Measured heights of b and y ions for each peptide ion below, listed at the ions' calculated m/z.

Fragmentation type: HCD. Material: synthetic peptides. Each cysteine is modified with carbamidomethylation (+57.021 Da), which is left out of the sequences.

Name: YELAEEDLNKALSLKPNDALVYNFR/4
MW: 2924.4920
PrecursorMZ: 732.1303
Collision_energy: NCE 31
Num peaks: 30
175.12 7 y1
293.11 100 b2
300.15 2 y4^2
322.19 2 y2
349.68 2 y5^2
406.20 14 b3
436.23 6 y3
477.23 3 b4
599.29 34 y4
604.81 27 y10^2
668.85 11 y11^2
695.35 2 b12^2
698.36 25 y5
725.40 4 y12^2
768.91 9 y13^2
774.08 10 y20^3
811.45 18 y6
817.10 16 y21^3
825.45 9 y14^2
840.77 34 y22^3
860.97 12 y15^2
878.47 46 y23^3
882.48 12 y7
921.48 12 y24^3
925.02 4 y16^2
982.04 5 y17^2
997.51 3 y8
1111.55 3 y9
1160.62 4 y20^2
1208.61 40 y10

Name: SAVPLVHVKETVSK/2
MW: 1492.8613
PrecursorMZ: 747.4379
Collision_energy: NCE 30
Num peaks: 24
147.11 6 y1
159.08 17 b2
234.14 14 y2
258.14 11 b3
333.21 1 y3
355.20 4 b4
434.26 4 y4
464.27 4 y8^2
468.28 5 b5
513.80 5 y9^2
563.30 4 y5
567.35 3 b6
570.34 3 y10^2
618.87 100 y11^2
668.40 9 y12^2
691.40 11 y6
704.41 3 b7
790.47 7 y7
803.48 4 b8
927.53 17 y8
1026.59 7 y9
1139.68 5 y10
1161.66 2 b11
1236.73 32 y11

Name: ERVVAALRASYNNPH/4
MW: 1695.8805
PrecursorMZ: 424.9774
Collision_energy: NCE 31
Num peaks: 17
156.08 100 y1
242.65 2 b4^2
253.13 70 y2
286.15 18 b2
381.53 6 y10^3
385.22 37 b3
448.28 4 b8^2
483.80 2 b9^2
484.29 26 b4
527.31 18 b10^2
536.27 17 y9^2
555.32 10 b5
571.79 23 y10^2
607.31 23 y11^2
608.84 8 b11^2
626.36 2 b6
665.86 7 b12^2

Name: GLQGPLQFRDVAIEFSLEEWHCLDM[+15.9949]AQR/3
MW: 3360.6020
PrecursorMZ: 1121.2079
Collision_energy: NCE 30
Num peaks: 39
171.11 7 b2
175.12 37 y1
299.17 9 b3
303.18 8 y2
356.19 9 b4
374.21 20 y3
521.25 72 y4
523.73 75 y8^2
556.80 7 b10^2
616.77 34 y9^2
636.28 23 y5
641.85 24 b12^2
681.29 8 y10^2
694.39 6 b7
698.39 19 b13^2
745.81 8 y11^2
749.36 36 y6
762.91 34 b14^2
802.35 10 y12^2
836.45 7 b15^2
845.87 10 y13^2
879.96 10 b16^2
909.39 100 y7
919.40 23 y14^2
936.50 7 b17^2
1046.45 83 y8
1065.55 24 b19^2
1112.58 39 b10
1158.59 10 b20^2
1211.65 11 b11
1227.12 28 b21^2
1232.53 38 y9
1282.69 31 b12
1307.13 9 b22^2
1361.57 24 y10
1395.77 28 b13
1421.19 37 b24^2
1490.62 20 y11
1524.82 29 b14

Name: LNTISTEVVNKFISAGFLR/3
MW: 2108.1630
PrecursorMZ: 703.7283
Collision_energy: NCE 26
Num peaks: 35
175.12 1 y1
228.13 31 b2
325.68 1 y6^2
329.18 24 b3
382.23 1 y7^2
435.27 1 y3
442.27 3 b4
492.29 9 y4
519.81 2 y9^2
529.30 1 b5
563.33 6 y5
576.83 3 y10^2
600.34 3 b11^2
626.36 4 y11^2
650.36 36 y6
673.87 2 b12^2
675.90 8 y12^2
740.42 7 y13^2
759.39 2 b7
763.45 13 y7
773.93 1 b14^2
790.94 18 y14^2
834.46 100 y15^2
891.00 34 y16^2
910.51 10 y8
941.53 71 y17^2
957.53 1 b9
998.55 18 y18^2
1038.61 2 y9
1071.57 1 b10
1152.65 3 y10
1199.66 1 b11
1251.72 2 y11
1346.73 2 b12
1667.91 1 y15

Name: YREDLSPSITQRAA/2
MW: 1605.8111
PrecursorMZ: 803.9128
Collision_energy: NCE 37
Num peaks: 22
161.09 6 y2
317.19 9 y3
320.17 23 b2
445.25 6 y4
449.21 8 b3
474.72 6 b8^2
546.30 12 y5
564.24 100 b4
677.33 19 b5
722.38 7 y13^2
723.87 29 b12^2
759.39 11 b13^2
764.36 41 b6
843.47 75 y8
930.50 53 y9
948.44 29 b8
1043.58 79 y10
1061.53 16 b9
1158.61 22 y11
1162.57 14 b10
1287.65 30 y12
1290.63 6 b11

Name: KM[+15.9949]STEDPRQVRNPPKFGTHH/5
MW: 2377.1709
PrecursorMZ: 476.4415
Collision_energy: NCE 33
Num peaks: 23
156.08 100 y1
197.60 1 y3^2
226.11 1 y4^2
276.14 7 b2
293.14 7 y2
297.13 1 b5^2
299.64 25 y5^2
363.17 1 b3
394.18 5 y3
412.21 1 y7^2
451.20 38 y4
460.74 3 y8^2
464.22 1 b4
486.91 7 b12^3
517.76 1 y9^2
519.26 1 b13^3
557.64 14 y14^3
593.26 1 b5
598.27 22 y5
672.68 2 y17^3
701.69 1 y18^3
708.29 42 b6
726.37 2 y6

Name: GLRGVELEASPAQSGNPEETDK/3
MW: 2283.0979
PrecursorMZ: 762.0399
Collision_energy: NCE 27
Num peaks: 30
147.11 5 y1
262.14 6 y2
359.67 4 y6^2
363.19 11 y3
427.74 15 b8^2
463.26 16 b9^2
492.23 6 y4
506.77 11 b10^2
552.74 8 y10^2
590.82 5 b12^2
612.35 10 b6
636.79 100 y12^2
654.85 4 b13^2
680.30 20 y13^2
698.36 4 b14^2
718.33 36 y6
725.43 13 b7
783.90 4 b16^2
832.37 9 y7
854.47 25 b8
889.39 30 y8
925.51 30 b9
976.42 47 y9
1012.54 94 b10
1104.48 21 y10
1175.52 14 y11
1180.63 10 b12
1272.57 33 y12
1308.69 3 b13
1359.60 6 y13